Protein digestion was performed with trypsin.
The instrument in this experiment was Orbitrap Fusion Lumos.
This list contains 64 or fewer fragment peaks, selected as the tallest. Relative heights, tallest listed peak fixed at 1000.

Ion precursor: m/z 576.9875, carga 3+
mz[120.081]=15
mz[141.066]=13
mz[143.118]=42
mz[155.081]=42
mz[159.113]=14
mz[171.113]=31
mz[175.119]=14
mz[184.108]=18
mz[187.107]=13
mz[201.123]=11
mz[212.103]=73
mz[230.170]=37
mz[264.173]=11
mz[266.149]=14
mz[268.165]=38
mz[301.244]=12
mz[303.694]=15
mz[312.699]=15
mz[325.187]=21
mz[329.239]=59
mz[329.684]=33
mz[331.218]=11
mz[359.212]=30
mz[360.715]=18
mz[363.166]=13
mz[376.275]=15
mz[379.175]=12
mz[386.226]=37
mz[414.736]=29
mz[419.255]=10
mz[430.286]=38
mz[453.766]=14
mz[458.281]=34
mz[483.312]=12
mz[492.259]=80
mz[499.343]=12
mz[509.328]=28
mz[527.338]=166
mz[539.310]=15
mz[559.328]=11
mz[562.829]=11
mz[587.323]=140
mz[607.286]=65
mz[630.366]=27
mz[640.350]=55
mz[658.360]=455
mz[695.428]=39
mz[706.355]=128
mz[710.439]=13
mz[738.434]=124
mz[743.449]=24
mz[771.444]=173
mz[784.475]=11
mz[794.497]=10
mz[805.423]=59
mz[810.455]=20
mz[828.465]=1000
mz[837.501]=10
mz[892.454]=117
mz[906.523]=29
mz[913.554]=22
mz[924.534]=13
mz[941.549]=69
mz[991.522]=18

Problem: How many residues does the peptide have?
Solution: Length: 14 residues.

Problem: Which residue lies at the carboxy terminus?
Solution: R (arginine).

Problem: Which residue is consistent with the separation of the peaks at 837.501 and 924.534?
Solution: The observed gap, 87.033, agrees with the residue mass of serine (S), 87.032.

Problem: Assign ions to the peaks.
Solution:
- 175.119: y1+
- 230.170: tag ion
- 301.244: a1+
- 329.239: b1+
- 379.175: y3+
- 492.259: y4+
- 499.343: a3+
- 509.328: b3-H2O+
- 527.338: b3+
- 607.286: y5+
- 706.355: y6+
- 710.439: a5+
- 738.434: b5+
- 805.423: y7+
- 837.501: b6+
- 892.454: y8+
- 906.523: b7-H2O+
- 924.534: b7+
- 991.522: y9+

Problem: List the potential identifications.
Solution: (tmt)-VPTPNVSVVDLTCR - secure, 99%

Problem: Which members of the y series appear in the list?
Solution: y1, y3, y4, y5, y6, y7, y8 and y9.